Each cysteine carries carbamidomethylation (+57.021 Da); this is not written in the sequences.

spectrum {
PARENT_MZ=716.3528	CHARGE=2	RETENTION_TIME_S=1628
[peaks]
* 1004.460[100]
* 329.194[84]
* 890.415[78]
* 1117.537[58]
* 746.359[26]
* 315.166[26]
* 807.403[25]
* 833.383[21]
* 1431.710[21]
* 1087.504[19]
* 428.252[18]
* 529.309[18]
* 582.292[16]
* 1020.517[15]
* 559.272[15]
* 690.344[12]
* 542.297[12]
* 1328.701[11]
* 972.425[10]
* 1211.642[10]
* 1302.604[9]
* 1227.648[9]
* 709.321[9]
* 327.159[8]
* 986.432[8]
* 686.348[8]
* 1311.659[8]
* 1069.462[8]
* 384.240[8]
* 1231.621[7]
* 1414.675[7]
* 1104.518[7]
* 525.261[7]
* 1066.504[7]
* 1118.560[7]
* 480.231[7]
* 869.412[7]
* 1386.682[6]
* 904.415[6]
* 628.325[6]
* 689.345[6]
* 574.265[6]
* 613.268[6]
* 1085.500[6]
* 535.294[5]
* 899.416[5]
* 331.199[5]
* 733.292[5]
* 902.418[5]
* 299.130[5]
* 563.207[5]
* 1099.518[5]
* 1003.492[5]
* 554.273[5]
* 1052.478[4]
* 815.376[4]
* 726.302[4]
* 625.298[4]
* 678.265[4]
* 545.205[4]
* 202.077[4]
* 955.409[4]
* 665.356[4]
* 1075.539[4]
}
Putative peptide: SNILNGSGCSIPGR
Probability: 99%
Mass error: -1.8 ppm
Share of listed intensity explained: 64%
Measured neutral mass: 1430.691 Da
Order taken from the database: S1-I3, S10-I11, P12-R14
Assigned peaks: y3 at 329.19; y5 at 529.31; y6 at 689.35; y7 at 746.36; y8 at 833.38; y9 at 890.42; y10 at 1004.46; y11 at 1117.54; y11^2 at 559.27; b3 at 315.17; b4 at 428.25; b5 at 542.30; b7 at 686.35; y8-H2O at 815.38; y10-H2O at 986.43; y11-H2O at 1099.52; b5-NH3 at 525.26; b6-NH3 at 582.29; b10-H2O at 972.43; b11-H2O at 1085.50; precursor at 1431.71

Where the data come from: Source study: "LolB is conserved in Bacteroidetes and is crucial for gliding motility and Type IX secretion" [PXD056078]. The sample was obtained from Flavobacterium johnsoniae. Protein digestion was performed with trypsin. Source instrument: timsTOF Pro.